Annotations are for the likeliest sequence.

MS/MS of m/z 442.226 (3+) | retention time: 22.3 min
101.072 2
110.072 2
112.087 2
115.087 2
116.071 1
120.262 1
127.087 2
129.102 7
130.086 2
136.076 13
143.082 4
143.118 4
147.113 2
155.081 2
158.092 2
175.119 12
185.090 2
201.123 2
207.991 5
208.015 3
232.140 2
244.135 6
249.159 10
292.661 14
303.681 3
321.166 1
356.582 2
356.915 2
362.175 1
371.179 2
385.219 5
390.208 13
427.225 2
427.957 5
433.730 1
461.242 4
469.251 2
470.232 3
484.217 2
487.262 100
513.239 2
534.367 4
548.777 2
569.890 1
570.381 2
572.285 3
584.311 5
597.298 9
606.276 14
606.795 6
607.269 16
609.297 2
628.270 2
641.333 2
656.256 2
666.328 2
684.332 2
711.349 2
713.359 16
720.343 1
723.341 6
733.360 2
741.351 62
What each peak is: 175.119 (y1) | 232.140 (y2) | 390.208 (y4) | 487.262 (y5) | 244.135 (y5²⁺) | 584.311 (y6) | 292.661 (y6²⁺) | 641.333 (y7) | 548.777 (y11²⁺) | 385.219 (b3) | 597.298 (b5) | 684.332 (b6) | 741.351 (b7) | 371.179 (b7²⁺) | 158.092 (y1-NH3) | 469.251 (y5-H2O) | 470.232 (y5-NH3) | 723.341 (b7-H2O) | 362.175 (b7-H2O²⁺) | 201.123 (a2) | 713.359 (a7) | 127.087 (internal-GP-CO) | 155.081 (internal-GP) | 484.217 (internal-DRPD) | 112.087 (R-NH3 immonium)
Assignment: IDRPDSGPPGTGR (0.99)
PTMs: none | Formula: C54H89N19O20 | Cleavages seen: 9 of 12 | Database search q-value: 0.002 | Observed mass: 1323.656 Da | Order not fixed by the main ion series: I1-D2, P4-D5, G10-T11

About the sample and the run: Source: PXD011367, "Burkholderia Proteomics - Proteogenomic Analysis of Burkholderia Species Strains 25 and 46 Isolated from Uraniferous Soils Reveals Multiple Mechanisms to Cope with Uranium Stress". The sample analysed here came from Burkholderia sp. H5.7(2011). Experimental condition: strain: SRS-46; genome: SAMN08567954; material: cells; treatment: untreated (no uranium); dose: 0 µM uranium; time: 1 day; medium: 4 M medium with 0.04% yeast extract. Enzyme: trypsin. Spectra from Q Exactive.